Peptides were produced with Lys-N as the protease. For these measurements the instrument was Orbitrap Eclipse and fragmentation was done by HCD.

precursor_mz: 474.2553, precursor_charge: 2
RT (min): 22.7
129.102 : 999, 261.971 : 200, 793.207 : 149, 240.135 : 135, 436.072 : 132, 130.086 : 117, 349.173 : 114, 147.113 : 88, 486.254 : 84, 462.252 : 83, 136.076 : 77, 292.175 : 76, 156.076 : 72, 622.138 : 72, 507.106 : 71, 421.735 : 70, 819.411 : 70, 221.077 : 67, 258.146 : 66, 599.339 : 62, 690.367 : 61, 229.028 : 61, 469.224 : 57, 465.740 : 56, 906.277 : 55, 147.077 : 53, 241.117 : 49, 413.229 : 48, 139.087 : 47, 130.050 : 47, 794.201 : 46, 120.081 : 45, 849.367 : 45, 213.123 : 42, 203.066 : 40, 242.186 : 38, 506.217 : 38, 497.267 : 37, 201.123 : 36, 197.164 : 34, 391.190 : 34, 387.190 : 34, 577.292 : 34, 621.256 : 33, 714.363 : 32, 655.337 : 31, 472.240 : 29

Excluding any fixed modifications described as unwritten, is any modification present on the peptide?
The answer is no.

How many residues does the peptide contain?
8 amino acid residues.

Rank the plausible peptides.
{"KELDIKDS": "near certain"}

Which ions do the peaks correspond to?
203.066 (y2-H2O); 221.077 (y2); 240.135 (b2-H2O); 241.117 (b2-NH3); 258.146 (b2); 349.173 (y3); 421.735 (b7²⁺); 462.252 (y4); 465.740 (prec-NH3²⁺); 469.224 (b4-NH3); 472.240 (DIKD internal); 486.254 (b4); 577.292 (y5); 599.339 (b5); 690.367 (y6); 819.411 (y7)